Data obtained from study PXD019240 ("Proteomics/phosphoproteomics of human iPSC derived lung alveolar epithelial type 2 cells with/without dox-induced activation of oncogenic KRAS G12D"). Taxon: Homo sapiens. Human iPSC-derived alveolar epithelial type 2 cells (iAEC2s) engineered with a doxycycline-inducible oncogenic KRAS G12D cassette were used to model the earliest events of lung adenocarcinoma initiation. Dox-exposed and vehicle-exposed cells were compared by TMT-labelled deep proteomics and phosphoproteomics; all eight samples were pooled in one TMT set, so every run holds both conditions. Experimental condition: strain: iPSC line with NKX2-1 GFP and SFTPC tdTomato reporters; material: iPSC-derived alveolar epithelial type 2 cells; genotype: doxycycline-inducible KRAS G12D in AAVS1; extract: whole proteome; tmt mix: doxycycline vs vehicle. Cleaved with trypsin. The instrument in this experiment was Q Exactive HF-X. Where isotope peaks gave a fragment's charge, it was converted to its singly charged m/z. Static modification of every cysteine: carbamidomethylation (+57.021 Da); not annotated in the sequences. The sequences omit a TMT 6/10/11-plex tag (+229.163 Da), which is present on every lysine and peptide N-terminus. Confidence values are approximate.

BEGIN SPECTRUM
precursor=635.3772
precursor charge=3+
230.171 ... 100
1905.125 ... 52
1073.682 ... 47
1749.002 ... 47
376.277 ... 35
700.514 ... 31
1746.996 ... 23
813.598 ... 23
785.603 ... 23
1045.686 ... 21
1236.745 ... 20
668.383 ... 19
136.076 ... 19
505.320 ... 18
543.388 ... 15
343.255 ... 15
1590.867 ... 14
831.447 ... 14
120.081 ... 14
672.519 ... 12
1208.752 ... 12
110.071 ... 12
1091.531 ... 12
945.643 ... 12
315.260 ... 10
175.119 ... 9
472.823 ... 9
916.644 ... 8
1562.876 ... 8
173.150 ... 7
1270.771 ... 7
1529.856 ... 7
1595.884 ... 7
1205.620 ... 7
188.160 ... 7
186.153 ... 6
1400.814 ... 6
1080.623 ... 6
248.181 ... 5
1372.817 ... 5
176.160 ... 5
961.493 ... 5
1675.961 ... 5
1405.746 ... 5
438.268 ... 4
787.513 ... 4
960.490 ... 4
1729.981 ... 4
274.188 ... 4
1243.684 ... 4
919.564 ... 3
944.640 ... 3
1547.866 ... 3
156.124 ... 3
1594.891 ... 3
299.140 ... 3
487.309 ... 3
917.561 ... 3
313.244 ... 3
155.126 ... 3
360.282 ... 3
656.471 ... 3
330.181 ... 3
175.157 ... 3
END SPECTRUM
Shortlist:
1. LKIMEYYEK 0.99
PTMs: only the fixed ones
Mass error: +0.0 ppm
Neutral mass: 1903.110 Da
Stretches of unproven order: none
Assigned peaks: 136.076: Y immonium, 230.171: tag ion, 315.260: a(1), 343.255: b(1), 376.277: y(1), 472.823: b(4)++, 487.309: y(2)-H2O, 505.320: y(2), 668.383: y(3), 672.519: a(2), 700.514: b(2), 785.603: a(3), 813.598: b(3), 831.447: y(4), 916.644: a(4), 944.640: b(4), 960.490: y(5), 1045.686: a(5), 1073.682: b(5), 1091.531: y(6), 1208.752: a(6), 1236.745: b(6)